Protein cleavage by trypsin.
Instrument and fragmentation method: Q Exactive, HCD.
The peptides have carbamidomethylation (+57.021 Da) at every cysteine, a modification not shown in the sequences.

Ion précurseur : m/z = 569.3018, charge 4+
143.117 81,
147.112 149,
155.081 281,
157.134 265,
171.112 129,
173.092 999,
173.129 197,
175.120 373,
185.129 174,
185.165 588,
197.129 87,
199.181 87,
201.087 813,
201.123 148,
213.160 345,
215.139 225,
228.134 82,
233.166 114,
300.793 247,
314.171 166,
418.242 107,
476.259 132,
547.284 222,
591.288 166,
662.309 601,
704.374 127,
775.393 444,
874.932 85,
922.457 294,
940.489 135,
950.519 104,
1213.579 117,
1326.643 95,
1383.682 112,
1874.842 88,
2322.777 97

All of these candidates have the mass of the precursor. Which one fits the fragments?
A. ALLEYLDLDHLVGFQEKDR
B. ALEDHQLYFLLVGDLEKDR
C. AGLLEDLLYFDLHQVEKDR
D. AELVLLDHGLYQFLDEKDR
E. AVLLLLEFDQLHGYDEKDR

Best fit: D
How many b and y ions does each candidate match? 4 for A, 6 for B, 3 for C, 12 for D and 5 for E.

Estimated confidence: very strong, 99%
Interpreted peaks: 175.12 y1, 418.24 y3, 547.28 y4, 662.31 y5, 775.39 y6, 922.46 y7, 1213.58 y9, 1326.64 y10, 1383.68 y11, 874.93 y14^2+, 201.09 b2, 314.17 b3, 173.09 a2, 143.12 int. GL-28, 171.11 int. GL, 185.17 int. LV-28, 213.16 int. LV